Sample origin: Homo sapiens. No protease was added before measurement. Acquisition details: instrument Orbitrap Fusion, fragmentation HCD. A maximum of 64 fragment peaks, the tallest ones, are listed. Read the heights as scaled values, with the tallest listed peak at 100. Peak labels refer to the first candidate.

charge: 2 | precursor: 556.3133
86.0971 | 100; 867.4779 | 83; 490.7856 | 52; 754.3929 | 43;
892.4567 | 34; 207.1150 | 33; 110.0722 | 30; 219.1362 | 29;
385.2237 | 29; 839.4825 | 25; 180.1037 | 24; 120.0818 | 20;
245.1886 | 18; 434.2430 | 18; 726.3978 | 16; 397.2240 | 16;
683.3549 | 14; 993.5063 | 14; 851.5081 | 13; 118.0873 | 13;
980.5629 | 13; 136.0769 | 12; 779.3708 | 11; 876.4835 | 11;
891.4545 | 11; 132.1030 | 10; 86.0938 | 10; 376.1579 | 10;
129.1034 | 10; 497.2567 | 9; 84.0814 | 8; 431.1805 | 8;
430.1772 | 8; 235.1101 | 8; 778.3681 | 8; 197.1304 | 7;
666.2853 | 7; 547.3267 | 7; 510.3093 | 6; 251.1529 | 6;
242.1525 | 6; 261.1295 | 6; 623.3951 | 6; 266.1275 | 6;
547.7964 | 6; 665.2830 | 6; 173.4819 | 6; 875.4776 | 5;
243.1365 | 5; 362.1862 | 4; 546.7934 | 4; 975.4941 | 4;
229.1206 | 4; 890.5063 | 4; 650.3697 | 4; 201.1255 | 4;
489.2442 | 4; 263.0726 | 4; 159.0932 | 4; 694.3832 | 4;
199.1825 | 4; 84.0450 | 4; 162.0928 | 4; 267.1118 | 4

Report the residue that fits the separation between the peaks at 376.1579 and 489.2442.
They sit 113.0863 apart, and that matches leucine or isoleucine (L/I) (residue mass 113.0841).

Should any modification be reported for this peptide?
Yes. To report: oxidation on M2.

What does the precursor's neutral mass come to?
Taking the proton mass 1.00728 off the m/z and then multiplying by 2 gives 1110.612 Da.

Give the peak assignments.
y1 +L (132.1030), y3 +HQ (397.2240), y4 +I (510.3093), y5 +L (623.3951), y7 +DL (851.5081), b2 +LM[Oxidation] (261.1295), b3 +D (376.1579), b4 +L (489.2442), y2-H2O (242.1525), y2-NH3 (243.1365), b2-CH4SO (197.1304), imm Q-NH3 (84.0450), imm L/I (86.0971), imm H (110.0722)

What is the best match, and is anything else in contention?
LM[Oxidation]DLLIHQL - 99%

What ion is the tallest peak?
Peak at m/z 86.0971, assigned imm L/I: the immonium ion of leucine or isoleucine.